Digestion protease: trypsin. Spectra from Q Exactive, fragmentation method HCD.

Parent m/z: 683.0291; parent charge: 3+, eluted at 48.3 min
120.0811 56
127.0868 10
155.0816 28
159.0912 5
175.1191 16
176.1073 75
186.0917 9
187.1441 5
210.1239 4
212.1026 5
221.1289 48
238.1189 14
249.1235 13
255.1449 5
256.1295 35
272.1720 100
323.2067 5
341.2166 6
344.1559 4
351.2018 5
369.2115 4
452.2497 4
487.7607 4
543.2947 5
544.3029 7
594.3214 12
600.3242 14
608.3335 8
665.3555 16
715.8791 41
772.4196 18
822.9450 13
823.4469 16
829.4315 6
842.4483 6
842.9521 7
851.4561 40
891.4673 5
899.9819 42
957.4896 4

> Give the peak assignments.
m/z 175.1191: y1
m/z 272.1720: y2
m/z 487.7607: y8²⁺
m/z 544.3029: y9²⁺
m/z 608.3335: y10²⁺
m/z 665.3555: y11²⁺
m/z 715.8791: y12²⁺
m/z 772.4196: y13²⁺
m/z 822.9450: y14²⁺
m/z 851.4561: y15²⁺
m/z 899.9819: y16²⁺
m/z 600.3242: y16³⁺
m/z 249.1235: b2
m/z 255.1449: y2-NH3
m/z 829.4315: y7-NH3
m/z 957.4896: y8-NH3
m/z 842.4483: y15-H2O²⁺
m/z 891.4673: y16-NH3²⁺
m/z 221.1289: a2
m/z 127.0868: internal PG-CO
m/z 155.0816: internal PG
m/z 238.1189: internal TPG-H2O
m/z 256.1295: internal TPG
m/z 344.1559: internal TNQ
m/z 369.2115: internal PGTL
m/z 120.0811: immonium F
m/z 823.4469: y14²⁺ 13C
m/z 842.9521: y15-H2O²⁺ 13C

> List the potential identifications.
FTPGTLTNQIQAAFREPR
Conf.: confident, 99%
Close rivals: none found